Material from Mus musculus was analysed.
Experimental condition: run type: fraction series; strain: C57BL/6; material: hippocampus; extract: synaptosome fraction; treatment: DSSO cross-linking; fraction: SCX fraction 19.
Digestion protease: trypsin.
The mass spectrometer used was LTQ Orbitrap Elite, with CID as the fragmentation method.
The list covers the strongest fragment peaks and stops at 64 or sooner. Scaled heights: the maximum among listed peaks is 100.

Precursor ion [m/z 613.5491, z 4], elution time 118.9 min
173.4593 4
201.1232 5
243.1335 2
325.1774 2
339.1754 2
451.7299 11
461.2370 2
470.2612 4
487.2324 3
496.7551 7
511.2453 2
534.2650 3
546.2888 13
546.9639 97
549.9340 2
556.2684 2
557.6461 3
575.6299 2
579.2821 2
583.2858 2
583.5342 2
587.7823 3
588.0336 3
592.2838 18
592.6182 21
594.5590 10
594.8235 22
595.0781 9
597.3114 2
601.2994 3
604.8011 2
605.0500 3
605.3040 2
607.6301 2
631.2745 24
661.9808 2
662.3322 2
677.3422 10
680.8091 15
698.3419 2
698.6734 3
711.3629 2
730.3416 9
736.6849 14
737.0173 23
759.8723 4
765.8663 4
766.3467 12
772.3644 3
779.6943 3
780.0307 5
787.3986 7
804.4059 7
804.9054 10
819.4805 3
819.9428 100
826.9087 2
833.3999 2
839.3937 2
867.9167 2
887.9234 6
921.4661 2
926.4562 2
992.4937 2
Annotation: y11++ 631.2745, y12++ +V 680.8091, y13++ +V 730.3416, y13+++ 487.2324, y14++ +A 765.8663, y15++ +F 839.3937, y16++ +P 887.9234, y16+++ 592.2838, b5+ 677.3422, b5++ 339.1754, b7+ +PF 921.4661, b7++ 461.2370, b8+ +A 992.4937, b8++ 496.7551, b9++ +V 546.2888, y16+++ isotope 592.6182
Top hit: FREMIPFAVVGS(fo)DHEYQVNGK (0.30)